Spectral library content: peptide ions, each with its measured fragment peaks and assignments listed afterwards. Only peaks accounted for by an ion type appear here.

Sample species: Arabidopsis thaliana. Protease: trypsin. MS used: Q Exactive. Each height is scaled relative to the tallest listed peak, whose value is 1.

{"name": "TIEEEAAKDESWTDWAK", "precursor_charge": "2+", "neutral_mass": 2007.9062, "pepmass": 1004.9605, "peaks": {"1605.698": [1.00, "b14"],"1265.580": [0.92, "y10"],"1137.486": [0.75, "y9"],"897.889": [0.72, "y15++"],"1407.659": [0.68, "y12"],"1336.611": [0.56, "y11"],"888.898": [0.27, "y15-H2O++"],"1022.459": [0.22, "y8"],"806.380": [0.15, "y6"],"893.421": [0.14, "y7"],"996.461": [0.13, "precursor-NH3++"],"620.304": [0.12, "y5"],"673.297": [0.12, "b6"],"833.382": [0.12, "y14++"],"726.332": [0.10, "b7-H2O"]}}
Certainty: 99%